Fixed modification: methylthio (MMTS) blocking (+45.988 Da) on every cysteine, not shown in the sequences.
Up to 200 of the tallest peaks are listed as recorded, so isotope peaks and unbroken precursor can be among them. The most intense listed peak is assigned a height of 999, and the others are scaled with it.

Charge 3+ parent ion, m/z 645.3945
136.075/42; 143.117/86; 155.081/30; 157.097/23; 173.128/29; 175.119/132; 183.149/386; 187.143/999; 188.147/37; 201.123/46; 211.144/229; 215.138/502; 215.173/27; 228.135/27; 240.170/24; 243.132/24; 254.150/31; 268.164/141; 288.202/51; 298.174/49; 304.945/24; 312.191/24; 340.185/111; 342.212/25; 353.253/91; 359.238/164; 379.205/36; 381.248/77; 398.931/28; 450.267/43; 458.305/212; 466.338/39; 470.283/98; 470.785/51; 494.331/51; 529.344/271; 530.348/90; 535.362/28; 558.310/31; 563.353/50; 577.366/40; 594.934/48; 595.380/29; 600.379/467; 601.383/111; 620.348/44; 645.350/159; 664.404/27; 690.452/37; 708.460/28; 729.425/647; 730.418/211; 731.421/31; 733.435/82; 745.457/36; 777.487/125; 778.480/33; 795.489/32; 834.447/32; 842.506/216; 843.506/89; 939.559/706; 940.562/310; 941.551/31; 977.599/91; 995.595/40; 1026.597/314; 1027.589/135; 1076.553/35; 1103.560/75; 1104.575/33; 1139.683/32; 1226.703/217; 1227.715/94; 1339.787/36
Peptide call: TILGPILSLSPIEAAVAIR
Probability correct: 0.99
Lower-ranked matches: n/a
Elemental formula: C89H156N22O25 | Monoisotopic mass: 1933.1612 Da | Intensity explained: 81% | Bond coverage: 14 of 18 | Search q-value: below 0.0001 | Protein: E4 ubiquitin-protein ligase UFD2 (UFD2, P54860) | Taxon: Saccharomyces cerevisiae | Precursor neutral mass: 1933.162 Da | Order taken from the database: T1-I2, L3-I6
Peak assignments:
* 155.081 = int GP
* 173.128 = int LS-CO
* 175.119 = y1
* 183.149 = int PI-CO
* 187.143 = a2
* 188.147 = a2 13C
* 201.123 = int LS
* 211.144 = int PI
* 215.138 = b2
* 243.132 = int IE
* 268.164 = int LGP
* 288.202 = y2
* 298.174 = int LSP
* 340.185 = int PIE
* 342.212 = y3-NH3
* 359.238 = y3
* 381.248 = int ILGP
* 458.305 = y4
* 470.283 = y9 2+
* 470.785 = y9 2+ 13C
* 529.344 = y5
* 530.348 = y5 13C
* 577.366 = b6-H2O
* 595.380 = b6
* 600.379 = y6
* 601.383 = y6 13C
* 690.452 = b7-H2O
* 708.460 = b7
* 729.425 = y7
* 777.487 = b8-H2O
* 795.489 = b8
* 842.506 = y8
* 843.506 = y8 13C
* 939.559 = y9
* 940.562 = y9 13C
* 977.599 = b10-H2O
* 1026.597 = y10
* 1139.683 = y11
* 1226.703 = y12
* 1227.715 = y12 13C
* 1339.787 = y13

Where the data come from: Sample species: Saccharomyces cerevisiae. The protease used was trypsin. The data come from Q Exactive.